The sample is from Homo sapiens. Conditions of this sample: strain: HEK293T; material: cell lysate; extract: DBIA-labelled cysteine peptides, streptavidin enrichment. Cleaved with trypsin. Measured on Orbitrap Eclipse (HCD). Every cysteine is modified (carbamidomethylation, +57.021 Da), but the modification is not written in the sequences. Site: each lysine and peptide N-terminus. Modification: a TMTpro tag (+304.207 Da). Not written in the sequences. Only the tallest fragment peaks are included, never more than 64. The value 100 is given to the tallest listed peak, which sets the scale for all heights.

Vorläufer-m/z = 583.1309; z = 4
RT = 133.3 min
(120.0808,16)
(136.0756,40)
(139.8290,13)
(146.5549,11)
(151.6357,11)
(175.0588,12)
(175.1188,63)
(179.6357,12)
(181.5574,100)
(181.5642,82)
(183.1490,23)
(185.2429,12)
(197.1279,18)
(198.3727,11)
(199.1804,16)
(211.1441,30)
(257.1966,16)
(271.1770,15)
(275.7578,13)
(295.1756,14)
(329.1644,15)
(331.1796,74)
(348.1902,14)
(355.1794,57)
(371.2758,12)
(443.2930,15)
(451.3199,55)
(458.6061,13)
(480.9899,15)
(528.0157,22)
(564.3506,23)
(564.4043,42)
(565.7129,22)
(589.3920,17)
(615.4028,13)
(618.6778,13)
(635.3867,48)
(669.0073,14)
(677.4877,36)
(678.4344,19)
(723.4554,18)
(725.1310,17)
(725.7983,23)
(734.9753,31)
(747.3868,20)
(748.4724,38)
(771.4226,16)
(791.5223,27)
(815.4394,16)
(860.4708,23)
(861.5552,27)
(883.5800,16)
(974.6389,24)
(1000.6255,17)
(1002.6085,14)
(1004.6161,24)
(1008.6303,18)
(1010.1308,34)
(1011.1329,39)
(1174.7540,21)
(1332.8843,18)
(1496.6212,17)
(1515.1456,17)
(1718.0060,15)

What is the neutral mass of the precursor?
Taking the proton mass 1.00728 off the m/z and then multiplying by 4 gives 2328.494 Da.

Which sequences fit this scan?
- RVYKSLLLLAYLIR (prob. 99%)

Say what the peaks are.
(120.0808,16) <?>
(136.0756,40) <immonium Y>
(139.8290,13) <?>
(146.5549,11) <?>
(151.6357,11) <?>
(175.0588,12) <?>
(175.1188,63) <y1>
(179.6357,12) <?>
(181.5574,100) <?>
(181.5642,82) <?>
(183.1490,23) <?>
(185.2429,12) <?>
(197.1279,18) <?>
(198.3727,11) <?>
(199.1804,16) <?>
(211.1441,30) <?>
(257.1966,16) <?>
(271.1770,15) <y2-NH3>
(275.7578,13) <?>
(295.1756,14) <?>
(329.1644,15) <?>
(331.1796,74) <?>
(348.1902,14) <int. LAY>
(355.1794,57) <?>
(371.2758,12) <?>
(443.2930,15) <?>
(451.3199,55) <?>
(458.6061,13) <?>
(480.9899,15) <?>
(528.0157,22) <b8+++>
(564.3506,23) <y4>
(564.4043,42) <?>
(565.7129,22) <b9+++>
(589.3920,17) <b10+++>
(615.4028,13) <?>
(618.6778,13) <?>
(635.3867,48) <y5>
(669.0073,14) <?>
(677.4877,36) <?>
(678.4344,19) <b6++>
(723.4554,18) <?>
(725.1310,17) <?>
(725.7983,23) <?>
(734.9753,31) <b7++>
(747.3868,20) <?>
(748.4724,38) <y6>
(771.4226,16) <?>
(791.5223,27) <b8++>
(815.4394,16) <?>
(860.4708,23) <?>
(861.5552,27) <y7>
(883.5800,16) <b10++>
(974.6389,24) <y8>
(1000.6255,17) <?>
(1002.6085,14) <?>
(1004.6161,24) <?>
(1008.6303,18) <?>
(1010.1308,34) <?>
(1011.1329,39) <?>
(1174.7540,21) <y10>
(1332.8843,18) <?>
(1496.6212,17) <?>
(1515.1456,17) <?>
(1718.0060,15) <?>

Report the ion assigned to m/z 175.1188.
The peak at m/z 175.1188 is y1: the last residue (R), charge 1+.

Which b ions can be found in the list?
b6, b7, b8, b9 and b10.